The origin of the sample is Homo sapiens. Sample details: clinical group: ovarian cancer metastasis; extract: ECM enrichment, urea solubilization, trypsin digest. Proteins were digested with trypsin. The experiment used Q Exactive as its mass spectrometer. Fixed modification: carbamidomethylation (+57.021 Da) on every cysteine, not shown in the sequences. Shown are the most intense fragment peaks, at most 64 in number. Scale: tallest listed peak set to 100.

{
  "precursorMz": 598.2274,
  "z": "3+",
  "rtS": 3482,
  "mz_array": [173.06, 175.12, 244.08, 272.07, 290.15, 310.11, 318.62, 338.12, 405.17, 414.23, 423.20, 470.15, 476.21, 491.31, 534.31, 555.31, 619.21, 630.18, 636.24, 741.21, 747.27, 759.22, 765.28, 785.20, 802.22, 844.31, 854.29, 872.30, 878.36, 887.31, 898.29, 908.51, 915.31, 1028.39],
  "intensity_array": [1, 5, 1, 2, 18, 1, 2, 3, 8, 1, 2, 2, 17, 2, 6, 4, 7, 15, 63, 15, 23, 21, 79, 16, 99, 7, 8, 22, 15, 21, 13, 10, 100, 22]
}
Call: (carb)-ECCHGDLLECADDR, high
Theoretical neutral mass: 1791.6611 Da
Backbone bonds with an ion: 10 of 13
Observed mass: 1791.660 Da
Order not fixed by the main ion series: C2-H4, G5-D6
Peak identities:
175.12: y1
290.15: y2
405.17: y3
476.21: y4
636.24: y5
318.62: y5++
765.28: y6
878.36: y7
173.06: b1
630.18: b4
802.22: b6
915.31: b7
1028.39: b8
619.21: y5-NH3
310.11: y5-NH3++
747.27: y6-H2O
887.31: a7
423.20: internal-HGDL
470.15: internal-CHGD